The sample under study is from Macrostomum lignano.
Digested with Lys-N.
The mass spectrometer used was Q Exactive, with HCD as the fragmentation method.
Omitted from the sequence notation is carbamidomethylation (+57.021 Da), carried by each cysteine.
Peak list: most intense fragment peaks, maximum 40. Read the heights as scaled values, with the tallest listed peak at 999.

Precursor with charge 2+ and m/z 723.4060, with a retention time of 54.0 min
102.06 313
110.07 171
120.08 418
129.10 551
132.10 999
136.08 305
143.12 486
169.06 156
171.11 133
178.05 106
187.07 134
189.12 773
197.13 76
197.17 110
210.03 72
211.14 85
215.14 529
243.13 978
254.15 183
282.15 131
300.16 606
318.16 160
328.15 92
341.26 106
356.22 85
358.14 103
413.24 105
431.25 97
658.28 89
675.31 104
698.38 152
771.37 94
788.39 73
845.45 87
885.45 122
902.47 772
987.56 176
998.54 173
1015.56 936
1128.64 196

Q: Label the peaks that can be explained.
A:
  102.06 Imm-E
  120.08 Imm-F
  132.10 y1
  169.06 int(EG-H2O)
  171.11 y2-H2O
  187.07 int(EG)
  189.12 y2
  211.14 b2-NH3
  215.14 int(LE-CO)
  243.13 int(LE)
  300.16 y3-H2O
  318.16 y3
  341.26 b3
  356.22 int(ILE)
  358.14 int(NNE)
  413.24 y4-H2O
  431.25 y4
  698.38 b6
  845.45 b7
  885.45 b8-NH3
  902.47 b8
  987.56 a9
  998.54 b9-NH3
  1015.56 b9
  1128.64 b10

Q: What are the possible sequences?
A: KVINNEFGILEGL
Estimated confidence: almost certain, 99%

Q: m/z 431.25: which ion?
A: Peak m/z 431.25 -> y4: the last 4 residues (LEGL), charge 1+.

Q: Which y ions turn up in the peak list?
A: y1, y2, y3 and y4.